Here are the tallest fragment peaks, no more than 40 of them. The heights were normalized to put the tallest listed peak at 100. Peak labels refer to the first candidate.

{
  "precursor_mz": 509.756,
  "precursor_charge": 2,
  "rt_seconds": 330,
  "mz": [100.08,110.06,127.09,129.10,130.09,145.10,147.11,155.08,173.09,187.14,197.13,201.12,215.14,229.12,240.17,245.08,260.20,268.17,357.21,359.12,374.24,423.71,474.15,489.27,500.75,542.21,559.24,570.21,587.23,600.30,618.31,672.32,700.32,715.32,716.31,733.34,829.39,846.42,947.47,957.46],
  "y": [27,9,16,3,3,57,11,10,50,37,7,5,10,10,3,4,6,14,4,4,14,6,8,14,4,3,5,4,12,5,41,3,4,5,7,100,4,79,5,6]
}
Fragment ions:
| m/z | ion |
|---|---|
| 147.11 | y1 +K |
| 260.20 | y2 +L |
| 374.24 | y3 +N |
| 489.27 | y4 +D |
| 618.31 | y5 +E |
| 733.34 | y6 +D |
| 846.42 | y7 +L |
| 423.71 | y7²⁺ |
| 947.47 | y8 +T |
| 173.09 | b2 +AT |
| 129.10 | y1-H2O |
| 130.09 | y1-NH3 |
| 357.21 | y3-NH3 |
| 600.30 | y5-H2O |
| 715.32 | y6-H2O |
| 716.31 | y6-NH3 |
| 829.39 | y7-NH3 |
| 155.08 | b2-H2O |
| 268.17 | b3-H2O |
| 145.10 | a2 |
| 500.75 | parent-H2O²⁺ |
| 187.14 | int TL-CO |
| 197.13 | int TL-H2O |
| 201.12 | int LD-CO |
| 215.14 | int TL |
| 229.12 | int LD |
| 245.08 | int DE |
| 359.12 | int EDN |
| 474.15 | int DEDN |
Hits:
* ATLDEDNLK (99%)
Theoretical neutral mass: 1017.4979 Da
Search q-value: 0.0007
Protein match: Heat shock 70 kDa protein cognate 4 (Hsc70-4, P11147)
Organism: Drosophila melanogaster
Stretches of unproven order: none

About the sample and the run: Source organism: Drosophila melanogaster. Immunoprecipitation with anti-Hsc70-4 or control rabbit IgG, elution in Laemmli buffer, SPE cleanup, on-bead trypsin digestion, nanoLC-MS/MS on a Vanquish Neo LC coupled to an Astral mass spectrometer. The sample: material: cells. Digestion was done with trypsin. Fragmentation was carried out by HCD.